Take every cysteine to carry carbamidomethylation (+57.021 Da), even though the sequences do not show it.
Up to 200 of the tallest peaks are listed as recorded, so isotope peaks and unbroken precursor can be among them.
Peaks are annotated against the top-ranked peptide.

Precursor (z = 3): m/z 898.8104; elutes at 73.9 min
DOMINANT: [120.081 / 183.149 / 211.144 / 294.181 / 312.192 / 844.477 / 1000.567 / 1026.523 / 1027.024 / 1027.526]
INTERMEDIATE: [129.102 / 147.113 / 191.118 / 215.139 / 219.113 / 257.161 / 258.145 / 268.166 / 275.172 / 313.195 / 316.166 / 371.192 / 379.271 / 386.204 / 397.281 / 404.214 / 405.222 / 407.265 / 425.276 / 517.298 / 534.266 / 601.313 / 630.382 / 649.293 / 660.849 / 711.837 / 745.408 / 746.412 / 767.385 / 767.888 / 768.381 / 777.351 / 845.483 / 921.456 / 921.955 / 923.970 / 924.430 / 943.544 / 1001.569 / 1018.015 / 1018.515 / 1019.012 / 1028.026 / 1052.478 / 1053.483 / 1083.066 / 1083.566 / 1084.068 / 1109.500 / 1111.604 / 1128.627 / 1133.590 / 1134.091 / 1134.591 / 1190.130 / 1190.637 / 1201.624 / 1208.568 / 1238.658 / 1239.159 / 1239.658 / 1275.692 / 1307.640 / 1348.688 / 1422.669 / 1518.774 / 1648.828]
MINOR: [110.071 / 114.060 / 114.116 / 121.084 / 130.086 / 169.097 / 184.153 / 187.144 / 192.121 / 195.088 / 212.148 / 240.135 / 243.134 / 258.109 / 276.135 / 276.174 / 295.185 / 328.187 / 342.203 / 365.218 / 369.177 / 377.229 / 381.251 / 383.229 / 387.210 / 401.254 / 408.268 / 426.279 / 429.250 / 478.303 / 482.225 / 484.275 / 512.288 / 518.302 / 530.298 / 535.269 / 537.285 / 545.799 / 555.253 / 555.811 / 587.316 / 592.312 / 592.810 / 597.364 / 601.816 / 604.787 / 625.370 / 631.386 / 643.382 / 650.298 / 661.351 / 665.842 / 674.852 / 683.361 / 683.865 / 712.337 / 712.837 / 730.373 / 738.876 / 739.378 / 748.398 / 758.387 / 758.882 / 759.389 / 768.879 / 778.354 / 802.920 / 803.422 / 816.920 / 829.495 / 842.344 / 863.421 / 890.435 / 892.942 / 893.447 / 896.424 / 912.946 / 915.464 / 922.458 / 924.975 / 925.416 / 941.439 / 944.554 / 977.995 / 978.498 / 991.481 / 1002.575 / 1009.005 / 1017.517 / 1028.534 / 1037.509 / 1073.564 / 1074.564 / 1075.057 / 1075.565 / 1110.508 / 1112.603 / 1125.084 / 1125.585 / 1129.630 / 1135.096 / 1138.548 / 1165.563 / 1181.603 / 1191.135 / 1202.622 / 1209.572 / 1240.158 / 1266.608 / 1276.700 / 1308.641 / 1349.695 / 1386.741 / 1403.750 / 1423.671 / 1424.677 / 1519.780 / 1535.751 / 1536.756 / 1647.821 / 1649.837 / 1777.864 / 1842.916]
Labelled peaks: 110.071 immonium H, 120.081 immonium F, 121.084 immonium F 13C, 129.102 y1-18, 130.086 y1-17, 147.113 y1, 169.097 internal AP, 183.149 internal PL-28, 184.153 internal PL-28 13C, 187.144 internal LT-28, 191.118 a2, 192.121 a2 13C, 195.088 internal GH, 211.144 internal PL, 212.148 internal PL 13C, 215.139 internal LT, 219.113 b2, 243.134 internal IE, 257.161 y2-18, 258.109 internal EQ, 258.145 y2-17, 268.166 internal PIG, 275.172 y2, 276.135 internal QF, 276.174 y2 13C, 294.181 internal PLT-18, 295.185 internal PLT-18 13C, 312.192 internal PLT, 313.195 internal PLT 13C, 316.166 b3, 328.187 internal VDI, 342.203 internal DII, 371.192 internal IEQ, 381.251 internal LPIG, 383.229 internal APLT, 386.204 y3-18, 387.210 y3-18 13C, 401.254 a4, 404.214 y3, 405.222 internal PIGH, 425.276 internal PLTL, 426.279 internal PLTL 13C, 429.250 b4, 484.275 internal IIEQ, 512.288 b5-18, 517.298 y4, 518.302 y4 13C, 530.298 b5, 534.266 internal PIGHE, 535.269 internal PIGHE 13C, 555.811 y10-18^2, 625.370 b6-18, 630.382 y5, 631.386 y5 13C, 643.382 b6, 649.293 internal PIGHED, 650.298 internal PIGHED 13C, 745.408 y6, 746.412 y6 13C, 844.477 y7, 845.483 y7 13C, 892.942 y15^2, 893.447 y15^2 13C, 912.946 y16-17^2, 921.456 y16^2, 921.955 y16^2 13C, 922.458 y16^2 13C2, 943.544 y8, 944.554 y8 13C, 977.995 y17^2, 978.498 y17^2 13C, 1000.567 y9, 1001.569 y9 13C, 1002.575 y9 13C2, 1017.517 y18-18^2, 1018.015 y18-17^2, 1018.515 y18-17^2 13C, 1019.012 y18-17^2 13C2, 1026.523 y18^2, 1027.024 y18^2 13C, 1027.526 y18^2 13C2, 1028.026 y18^2 13C3, 1083.066 y19^2, 1083.566 y19^2 13C, 1084.068 y19^2 13C2, 1111.604 y10-17, 1112.603 y10-17 13C, 1125.084 y20-17^2, 1125.585 y20-17^2 13C, 1128.627 y10, 1129.630 y10 13C, 1133.590 y20^2, 1134.091 y20^2 13C, 1134.591 y20^2 13C2, 1135.096 y20^2 13C3, 1190.130 y21^2, 1190.637 y21^2 13C, 1191.135 y21^2 13C2, 1201.624 b22-18^2, 1238.658 y22^2, 1239.159 y22^2 13C, 1239.658 y22^2 13C2, 1240.158 y22^2 13C3, 1275.692 y11, 1276.700 y11 13C, 1403.750 y12, 1518.774 y13, 1519.780 y13 13C, 1647.821 y14, 1648.828 y14 13C, 1649.837 y14 13C2
Candidates:
* FAPLTLPIGHEDQFQGVVDIIEQK	0.99
Mods: none | Theoretical neutral mass: 2693.4065 Da | Matched intensity: 76% | Backbone bonds with an ion: 22 of 23 | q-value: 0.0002 | Precursor neutral mass: 2693.409 Da

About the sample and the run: Enzyme used for proteolysis: trypsin. Fragment spectra were generated by HCD and measured on Orbitrap Exploris 480.